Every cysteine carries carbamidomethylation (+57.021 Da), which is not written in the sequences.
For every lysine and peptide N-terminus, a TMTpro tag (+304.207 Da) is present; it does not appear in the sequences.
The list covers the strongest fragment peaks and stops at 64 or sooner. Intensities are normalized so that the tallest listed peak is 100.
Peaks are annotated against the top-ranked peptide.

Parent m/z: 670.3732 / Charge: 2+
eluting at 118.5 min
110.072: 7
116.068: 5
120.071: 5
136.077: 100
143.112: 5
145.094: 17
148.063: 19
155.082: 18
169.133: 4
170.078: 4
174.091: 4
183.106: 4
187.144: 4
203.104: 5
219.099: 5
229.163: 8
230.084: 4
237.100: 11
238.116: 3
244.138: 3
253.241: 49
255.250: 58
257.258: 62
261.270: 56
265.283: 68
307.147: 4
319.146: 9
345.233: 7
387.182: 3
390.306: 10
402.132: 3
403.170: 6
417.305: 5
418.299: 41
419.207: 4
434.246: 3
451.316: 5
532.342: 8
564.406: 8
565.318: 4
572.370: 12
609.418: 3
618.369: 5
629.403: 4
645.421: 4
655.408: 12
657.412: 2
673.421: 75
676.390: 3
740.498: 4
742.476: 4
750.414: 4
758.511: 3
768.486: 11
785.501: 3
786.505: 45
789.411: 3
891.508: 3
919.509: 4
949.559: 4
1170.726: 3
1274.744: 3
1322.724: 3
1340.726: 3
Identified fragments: 148.06 (y_1), 219.10 (y_2), 418.30 (b_1), 572.37 (b_3), 673.42 (b_4), 786.51 (b_5), 949.56 (b_6), 655.41 (b_4-H2O), 768.49 (b_5-H2O), 390.31 (a_1), 758.51 (a_5), 136.08 (immonium Y)
Rank 1: LPGTIYTAAE (prob. 99%)
Mods: only the fixed ones; Formula: C55[13C]7H99N11[15N]2O19; Calculated monoisotopic mass: 1338.7356 Da; Precursor mass error: -2.8 ppm; Bonds covered: 7 of 9; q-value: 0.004; Precursor neutral mass: 1338.732 Da; Termini: one end was not made by the enzyme

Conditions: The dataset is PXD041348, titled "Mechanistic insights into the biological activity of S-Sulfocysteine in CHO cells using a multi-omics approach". The material is from Cricetulus griseus. Digestion of the proteins employed trypsin. Acquired on timsTOF Pro.